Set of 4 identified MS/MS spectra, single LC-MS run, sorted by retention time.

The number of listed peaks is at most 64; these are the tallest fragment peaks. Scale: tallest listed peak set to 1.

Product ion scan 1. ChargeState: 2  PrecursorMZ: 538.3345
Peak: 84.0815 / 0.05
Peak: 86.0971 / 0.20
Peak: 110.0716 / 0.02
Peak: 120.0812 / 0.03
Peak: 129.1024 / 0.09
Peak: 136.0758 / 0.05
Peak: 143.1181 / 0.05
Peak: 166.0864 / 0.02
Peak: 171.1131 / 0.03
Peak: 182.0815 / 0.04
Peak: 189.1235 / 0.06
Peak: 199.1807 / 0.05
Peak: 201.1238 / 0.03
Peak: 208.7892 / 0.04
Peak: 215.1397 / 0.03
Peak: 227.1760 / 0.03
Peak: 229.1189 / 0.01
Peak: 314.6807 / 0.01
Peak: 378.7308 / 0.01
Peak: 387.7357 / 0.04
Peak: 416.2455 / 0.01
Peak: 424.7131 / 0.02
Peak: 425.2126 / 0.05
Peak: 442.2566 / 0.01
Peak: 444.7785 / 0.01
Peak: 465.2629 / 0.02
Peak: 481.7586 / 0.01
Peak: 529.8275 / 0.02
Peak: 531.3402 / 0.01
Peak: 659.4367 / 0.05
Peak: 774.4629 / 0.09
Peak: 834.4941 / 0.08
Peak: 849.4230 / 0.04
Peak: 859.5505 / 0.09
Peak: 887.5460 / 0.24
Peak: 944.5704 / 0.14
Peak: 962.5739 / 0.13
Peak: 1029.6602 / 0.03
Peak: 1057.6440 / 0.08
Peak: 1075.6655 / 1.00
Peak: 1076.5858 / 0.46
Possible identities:
#1 KRFVKDLGL (prob. 0.99)
Modifications: none; Bonds covered: 5 of 8; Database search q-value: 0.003; Species: Homo sapiens; Precursor neutral mass: 1074.654 Da
Matched peaks:
Peak: 84.0815 / 0.05 (Imm-K-NH3)
Peak: 86.0971 / 0.20 (Imm-L/I)
Peak: 110.0716 / 0.02 (none)
Peak: 120.0812 / 0.03 (Imm-F)
Peak: 129.1024 / 0.09 (none)
Peak: 136.0758 / 0.05 (none)
Peak: 143.1181 / 0.05 (none)
Peak: 166.0864 / 0.02 (none)
Peak: 171.1131 / 0.03 (y_2-H2O)
Peak: 182.0815 / 0.04 (none)
Peak: 189.1235 / 0.06 (y_2)
Peak: 199.1807 / 0.05 (none)
Peak: 201.1238 / 0.03 (none)
Peak: 208.7892 / 0.04 (none)
Peak: 215.1397 / 0.03 (none)
Peak: 227.1760 / 0.03 (none)
Peak: 229.1189 / 0.01 (none)
Peak: 314.6807 / 0.01 (none)
Peak: 378.7308 / 0.01 (b_6-H2O++)
Peak: 387.7357 / 0.04 (b_6++)
Peak: 416.2455 / 0.01 (none)
Peak: 424.7131 / 0.02 (none)
Peak: 425.2126 / 0.05 (none)
Peak: 442.2566 / 0.01 (none)
Peak: 444.7785 / 0.01 (none)
Peak: 465.2629 / 0.02 (none)
Peak: 481.7586 / 0.01 (none)
Peak: 529.8275 / 0.02 (prec-NH3++)
Peak: 531.3402 / 0.01 (b_4)
Peak: 659.4367 / 0.05 (b_5)
Peak: 774.4629 / 0.09 (b_6)
Peak: 834.4941 / 0.08 (none)
Peak: 849.4230 / 0.04 (none)
Peak: 859.5505 / 0.09 (a_7)
Peak: 887.5460 / 0.24 (b_7)
Peak: 944.5704 / 0.14 (b_8)
Peak: 962.5739 / 0.13 (none)
Peak: 1029.6602 / 0.03 (none)
Peak: 1057.6440 / 0.08 (none)
Peak: 1075.6655 / 1.00 (prec)
Peak: 1076.5858 / 0.46 (none)

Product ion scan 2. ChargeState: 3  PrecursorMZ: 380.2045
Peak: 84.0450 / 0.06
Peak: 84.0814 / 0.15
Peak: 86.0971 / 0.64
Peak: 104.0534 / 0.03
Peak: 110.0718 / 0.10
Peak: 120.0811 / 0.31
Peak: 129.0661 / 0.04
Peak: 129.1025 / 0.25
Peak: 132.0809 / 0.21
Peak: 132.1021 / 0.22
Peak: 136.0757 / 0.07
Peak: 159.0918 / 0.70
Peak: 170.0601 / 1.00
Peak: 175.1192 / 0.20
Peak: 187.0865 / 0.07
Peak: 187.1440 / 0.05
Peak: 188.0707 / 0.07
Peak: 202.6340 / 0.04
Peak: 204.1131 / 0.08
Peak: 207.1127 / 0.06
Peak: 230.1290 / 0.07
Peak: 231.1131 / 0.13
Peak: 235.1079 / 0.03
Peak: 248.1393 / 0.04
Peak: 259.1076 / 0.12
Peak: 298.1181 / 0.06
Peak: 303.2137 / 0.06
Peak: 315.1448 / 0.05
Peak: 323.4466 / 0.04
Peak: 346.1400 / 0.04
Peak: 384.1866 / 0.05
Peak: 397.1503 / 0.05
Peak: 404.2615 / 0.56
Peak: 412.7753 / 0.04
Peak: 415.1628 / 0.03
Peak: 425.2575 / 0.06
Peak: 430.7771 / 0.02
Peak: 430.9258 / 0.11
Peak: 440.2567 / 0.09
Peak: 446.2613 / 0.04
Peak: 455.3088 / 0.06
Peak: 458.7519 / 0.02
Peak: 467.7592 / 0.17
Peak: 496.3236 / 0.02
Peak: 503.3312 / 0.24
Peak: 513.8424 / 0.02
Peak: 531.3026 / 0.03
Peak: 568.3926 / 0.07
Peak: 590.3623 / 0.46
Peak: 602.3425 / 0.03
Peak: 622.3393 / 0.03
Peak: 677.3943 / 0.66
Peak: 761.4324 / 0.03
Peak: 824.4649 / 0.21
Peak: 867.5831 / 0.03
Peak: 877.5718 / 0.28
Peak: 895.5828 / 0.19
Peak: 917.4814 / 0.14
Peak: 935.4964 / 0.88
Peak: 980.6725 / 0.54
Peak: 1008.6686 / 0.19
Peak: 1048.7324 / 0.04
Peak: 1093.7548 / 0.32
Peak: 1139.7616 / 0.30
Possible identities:
#1 WQFSSVTKR (prob. 0.99)
Modifications: none; Bonds covered: 7 of 8; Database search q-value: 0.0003; Species: Homo sapiens; Precursor neutral mass: 1137.592 Da
Matched peaks:
Peak: 84.0450 / 0.06 (Imm-Q-NH3)
Peak: 84.0814 / 0.15 (Imm-K-NH3)
Peak: 86.0971 / 0.64 (none)
Peak: 104.0534 / 0.03 (none)
Peak: 110.0718 / 0.10 (none)
Peak: 120.0811 / 0.31 (Imm-F)
Peak: 129.0661 / 0.04 (none)
Peak: 129.1025 / 0.25 (none)
Peak: 132.0809 / 0.21 (none)
Peak: 132.1021 / 0.22 (none)
Peak: 136.0757 / 0.07 (none)
Peak: 159.0918 / 0.70 (Imm-W)
Peak: 170.0601 / 1.00 (none)
Peak: 175.1192 / 0.20 (y_1)
Peak: 187.0865 / 0.07 (none)
Peak: 187.1440 / 0.05 (none)
Peak: 188.0707 / 0.07 (none)
Peak: 202.6340 / 0.04 (y_3++)
Peak: 204.1131 / 0.08 (none)
Peak: 207.1127 / 0.06 (internal FS-CO)
Peak: 230.1290 / 0.07 (none)
Peak: 231.1131 / 0.13 (none)
Peak: 235.1079 / 0.03 (internal FS)
Peak: 248.1393 / 0.04 (none)
Peak: 259.1076 / 0.12 (none)
Peak: 298.1181 / 0.06 (b_2-NH3)
Peak: 303.2137 / 0.06 (y_2)
Peak: 315.1448 / 0.05 (b_2)
Peak: 323.4466 / 0.04 (none)
Peak: 346.1400 / 0.04 (none)
Peak: 384.1866 / 0.05 (none)
Peak: 397.1503 / 0.05 (none)
Peak: 404.2615 / 0.56 (y_3)
Peak: 412.7753 / 0.04 (none)
Peak: 415.1628 / 0.03 (none)
Peak: 425.2575 / 0.06 (none)
Peak: 430.7771 / 0.02 (none)
Peak: 430.9258 / 0.11 (none)
Peak: 440.2567 / 0.09 (none)
Peak: 446.2613 / 0.04 (none)
Peak: 455.3088 / 0.06 (none)
Peak: 458.7519 / 0.02 (none)
Peak: 467.7592 / 0.17 (y_8-H2O++)
Peak: 496.3236 / 0.02 (none)
Peak: 503.3312 / 0.24 (y_4)
Peak: 513.8424 / 0.02 (none)
Peak: 531.3026 / 0.03 (none)
Peak: 568.3926 / 0.07 (none)
Peak: 590.3623 / 0.46 (y_5)
Peak: 602.3425 / 0.03 (none)
Peak: 622.3393 / 0.03 (none)
Peak: 677.3943 / 0.66 (y_6)
Peak: 761.4324 / 0.03 (none)
Peak: 824.4649 / 0.21 (y_7)
Peak: 867.5831 / 0.03 (none)
Peak: 877.5718 / 0.28 (none)
Peak: 895.5828 / 0.19 (none)
Peak: 917.4814 / 0.14 (none)
Peak: 935.4964 / 0.88 (y_8-NH3)
Peak: 980.6725 / 0.54 (none)
Peak: 1008.6686 / 0.19 (none)
Peak: 1048.7324 / 0.04 (none)
Peak: 1093.7548 / 0.32 (none)
Peak: 1139.7616 / 0.30 (none)
Further peaks fit a co-eluting peptide: GRIKLQKALL, charge 3, m/z 380.59; its peaks: y_1 = 132.10; b_4 = 455.31; b_5 = 568.39; b_8 = 895.58; b_9 = 1008.67

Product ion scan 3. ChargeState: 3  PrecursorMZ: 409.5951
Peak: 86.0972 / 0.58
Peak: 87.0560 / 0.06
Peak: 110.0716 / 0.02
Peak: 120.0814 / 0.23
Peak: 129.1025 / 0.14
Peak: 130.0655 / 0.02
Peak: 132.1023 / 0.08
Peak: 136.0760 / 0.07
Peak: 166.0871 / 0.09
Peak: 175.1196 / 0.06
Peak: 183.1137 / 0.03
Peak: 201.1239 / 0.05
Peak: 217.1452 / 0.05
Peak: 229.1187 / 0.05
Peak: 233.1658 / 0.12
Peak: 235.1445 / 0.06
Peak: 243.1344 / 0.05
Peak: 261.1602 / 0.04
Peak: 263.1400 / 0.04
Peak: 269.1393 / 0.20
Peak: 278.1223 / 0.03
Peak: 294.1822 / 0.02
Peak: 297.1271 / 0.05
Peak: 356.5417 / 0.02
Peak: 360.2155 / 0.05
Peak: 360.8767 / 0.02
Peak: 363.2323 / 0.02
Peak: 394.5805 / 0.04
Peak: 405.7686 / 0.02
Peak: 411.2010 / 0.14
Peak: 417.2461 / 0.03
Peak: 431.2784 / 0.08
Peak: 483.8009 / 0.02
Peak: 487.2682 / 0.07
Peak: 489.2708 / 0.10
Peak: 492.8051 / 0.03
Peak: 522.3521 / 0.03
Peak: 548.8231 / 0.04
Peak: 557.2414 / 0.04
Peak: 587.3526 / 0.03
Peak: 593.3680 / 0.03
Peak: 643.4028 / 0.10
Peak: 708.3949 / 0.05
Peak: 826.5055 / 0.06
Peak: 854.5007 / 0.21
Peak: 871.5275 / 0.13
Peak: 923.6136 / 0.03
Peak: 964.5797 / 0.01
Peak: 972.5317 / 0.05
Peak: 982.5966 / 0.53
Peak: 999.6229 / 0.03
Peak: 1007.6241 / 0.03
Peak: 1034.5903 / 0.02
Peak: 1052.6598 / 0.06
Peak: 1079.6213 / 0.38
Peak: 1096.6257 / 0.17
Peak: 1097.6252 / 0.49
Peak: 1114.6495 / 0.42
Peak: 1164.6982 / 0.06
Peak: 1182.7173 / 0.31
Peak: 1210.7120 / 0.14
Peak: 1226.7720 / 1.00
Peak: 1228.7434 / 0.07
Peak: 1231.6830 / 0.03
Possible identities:
#1 RRILTGLLER (prob. 0.90)
Modifications: none; Bonds covered: 4 of 9; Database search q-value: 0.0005; Species: Homo sapiens; Precursor neutral mass: 1225.763 Da
Matched peaks:
Peak: 86.0972 / 0.58 (Imm-L/I)
Peak: 87.0560 / 0.06 (none)
Peak: 110.0716 / 0.02 (none)
Peak: 120.0814 / 0.23 (none)
Peak: 129.1025 / 0.14 (none)
Peak: 130.0655 / 0.02 (none)
Peak: 132.1023 / 0.08 (none)
Peak: 136.0760 / 0.07 (none)
Peak: 166.0871 / 0.09 (none)
Peak: 175.1196 / 0.06 (y_1)
Peak: 183.1137 / 0.03 (none)
Peak: 201.1239 / 0.05 (none)
Peak: 217.1452 / 0.05 (none)
Peak: 229.1187 / 0.05 (none)
Peak: 233.1658 / 0.12 (none)
Peak: 235.1445 / 0.06 (none)
Peak: 243.1344 / 0.05 (none)
Peak: 261.1602 / 0.04 (none)
Peak: 263.1400 / 0.04 (none)
Peak: 269.1393 / 0.20 (none)
Peak: 278.1223 / 0.03 (none)
Peak: 294.1822 / 0.02 (y_5++)
Peak: 297.1271 / 0.05 (none)
Peak: 356.5417 / 0.02 (none)
Peak: 360.2155 / 0.05 (none)
Peak: 360.8767 / 0.02 (none)
Peak: 363.2323 / 0.02 (none)
Peak: 394.5805 / 0.04 (none)
Peak: 405.7686 / 0.02 (b_7++)
Peak: 411.2010 / 0.14 (none)
Peak: 417.2461 / 0.03 (y_3)
Peak: 431.2784 / 0.08 (none)
Peak: 483.8009 / 0.02 (none)
Peak: 487.2682 / 0.07 (none)
Peak: 489.2708 / 0.10 (none)
Peak: 492.8051 / 0.03 (none)
Peak: 522.3521 / 0.03 (b_4-NH3)
Peak: 548.8231 / 0.04 (none)
Peak: 557.2414 / 0.04 (none)
Peak: 587.3526 / 0.03 (y_5)
Peak: 593.3680 / 0.03 (none)
Peak: 643.4028 / 0.10 (none)
Peak: 708.3949 / 0.05 (none)
Peak: 826.5055 / 0.06 (none)
Peak: 854.5007 / 0.21 (none)
Peak: 871.5275 / 0.13 (none)
Peak: 923.6136 / 0.03 (b_8)
Peak: 964.5797 / 0.01 (none)
Peak: 972.5317 / 0.05 (none)
Peak: 982.5966 / 0.53 (none)
Peak: 999.6229 / 0.03 (none)
Peak: 1007.6241 / 0.03 (none)
Peak: 1034.5903 / 0.02 (none)
Peak: 1052.6598 / 0.06 (b_9)
Peak: 1079.6213 / 0.38 (none)
Peak: 1096.6257 / 0.17 (none)
Peak: 1097.6252 / 0.49 (none)
Peak: 1114.6495 / 0.42 (none)
Peak: 1164.6982 / 0.06 (none)
Peak: 1182.7173 / 0.31 (none)
Peak: 1210.7120 / 0.14 (none)
Peak: 1226.7720 / 1.00 (prec)
Peak: 1228.7434 / 0.07 (none)
Peak: 1231.6830 / 0.03 (none)

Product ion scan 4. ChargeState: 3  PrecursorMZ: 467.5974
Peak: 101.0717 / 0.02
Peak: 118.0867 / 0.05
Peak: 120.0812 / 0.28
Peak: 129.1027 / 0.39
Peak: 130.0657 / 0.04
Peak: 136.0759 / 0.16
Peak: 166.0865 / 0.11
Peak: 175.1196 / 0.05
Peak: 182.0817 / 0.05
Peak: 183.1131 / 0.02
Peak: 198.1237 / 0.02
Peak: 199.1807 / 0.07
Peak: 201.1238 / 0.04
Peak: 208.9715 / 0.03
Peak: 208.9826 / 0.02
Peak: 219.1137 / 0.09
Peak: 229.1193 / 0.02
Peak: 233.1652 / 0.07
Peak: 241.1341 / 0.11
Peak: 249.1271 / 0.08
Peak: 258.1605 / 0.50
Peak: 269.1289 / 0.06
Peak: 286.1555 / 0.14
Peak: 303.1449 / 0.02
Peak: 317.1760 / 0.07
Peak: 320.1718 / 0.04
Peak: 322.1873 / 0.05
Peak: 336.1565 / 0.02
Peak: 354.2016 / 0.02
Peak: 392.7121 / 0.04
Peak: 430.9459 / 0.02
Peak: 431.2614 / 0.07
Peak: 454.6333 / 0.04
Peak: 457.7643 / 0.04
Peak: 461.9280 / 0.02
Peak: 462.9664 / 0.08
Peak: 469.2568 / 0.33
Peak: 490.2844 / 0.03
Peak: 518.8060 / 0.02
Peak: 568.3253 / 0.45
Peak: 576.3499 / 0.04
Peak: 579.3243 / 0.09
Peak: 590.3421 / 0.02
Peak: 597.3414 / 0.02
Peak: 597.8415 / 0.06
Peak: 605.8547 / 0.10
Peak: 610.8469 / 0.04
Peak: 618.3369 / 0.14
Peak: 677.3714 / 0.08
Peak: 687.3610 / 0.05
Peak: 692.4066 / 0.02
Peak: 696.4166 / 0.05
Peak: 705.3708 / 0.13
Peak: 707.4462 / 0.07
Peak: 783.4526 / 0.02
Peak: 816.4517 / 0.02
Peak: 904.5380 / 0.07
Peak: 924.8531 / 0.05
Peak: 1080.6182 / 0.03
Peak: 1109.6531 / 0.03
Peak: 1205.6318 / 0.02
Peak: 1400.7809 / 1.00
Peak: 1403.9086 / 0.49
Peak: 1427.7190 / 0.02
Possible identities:
#1 YRIGQSKVFFR (prob. 0.99)
Modifications: none; Bonds covered: 8 of 10; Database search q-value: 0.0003; Species: Homo sapiens; Precursor neutral mass: 1399.770 Da
Matched peaks:
Peak: 101.0717 / 0.02 (Imm-Q)
Peak: 118.0867 / 0.05 (none)
Peak: 120.0812 / 0.28 (Imm-F)
Peak: 129.1027 / 0.39 (none)
Peak: 130.0657 / 0.04 (none)
Peak: 136.0759 / 0.16 (Imm-Y)
Peak: 166.0865 / 0.11 (none)
Peak: 175.1196 / 0.05 (y_1)
Peak: 182.0817 / 0.05 (none)
Peak: 183.1131 / 0.02 (none)
Peak: 198.1237 / 0.02 (none)
Peak: 199.1807 / 0.07 (none)
Peak: 201.1238 / 0.04 (none)
Peak: 208.9715 / 0.03 (none)
Peak: 208.9826 / 0.02 (none)
Peak: 219.1137 / 0.09 (none)
Peak: 229.1193 / 0.02 (none)
Peak: 233.1652 / 0.07 (none)
Peak: 241.1341 / 0.11 (none)
Peak: 249.1271 / 0.08 (none)
Peak: 258.1605 / 0.50 (none)
Peak: 269.1289 / 0.06 (none)
Peak: 286.1555 / 0.14 (none)
Peak: 303.1449 / 0.02 (b_2-NH3)
Peak: 317.1760 / 0.07 (none)
Peak: 320.1718 / 0.04 (b_2)
Peak: 322.1873 / 0.05 (y_2)
Peak: 336.1565 / 0.02 (none)
Peak: 354.2016 / 0.02 (none)
Peak: 392.7121 / 0.04 (none)
Peak: 430.9459 / 0.02 (none)
Peak: 431.2614 / 0.07 (none)
Peak: 454.6333 / 0.04 (none)
Peak: 457.7643 / 0.04 (b_8-H2O++)
Peak: 461.9280 / 0.02 (prec-NH3+++)
Peak: 462.9664 / 0.08 (none)
Peak: 469.2568 / 0.33 (y_3)
Peak: 490.2844 / 0.03 (b_4)
Peak: 518.8060 / 0.02 (none)
Peak: 568.3253 / 0.45 (y_4)
Peak: 576.3499 / 0.04 (none)
Peak: 579.3243 / 0.09 (none)
Peak: 590.3421 / 0.02 (a_5)
Peak: 597.3414 / 0.02 (none)
Peak: 597.8415 / 0.06 (none)
Peak: 605.8547 / 0.10 (none)
Peak: 610.8469 / 0.04 (y_10-NH3++)
Peak: 618.3369 / 0.14 (b_5)
Peak: 677.3714 / 0.08 (a_6)
Peak: 687.3610 / 0.05 (b_6-H2O)
Peak: 692.4066 / 0.02 (none)
Peak: 696.4166 / 0.05 (y_5)
Peak: 705.3708 / 0.13 (b_6)
Peak: 707.4462 / 0.07 (none)
Peak: 783.4526 / 0.02 (y_6)
Peak: 816.4517 / 0.02 (none)
Peak: 904.5380 / 0.07 (none)
Peak: 924.8531 / 0.05 (none)
Peak: 1080.6182 / 0.03 (none)
Peak: 1109.6531 / 0.03 (none)
Peak: 1205.6318 / 0.02 (none)
Peak: 1400.7809 / 1.00 (prec)
Peak: 1403.9086 / 0.49 (none)
Peak: 1427.7190 / 0.02 (none)

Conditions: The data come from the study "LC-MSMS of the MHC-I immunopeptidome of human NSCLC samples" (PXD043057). Sample: Homo sapiens. Recorded for this sample: material: lung tumor tissue; clinical group: non-small cell lung carcinoma; extract: MHC class I immunoprecipitation (W6/32), eluted peptides. The samples were not digested with a protease. The instrument used was orbitrap.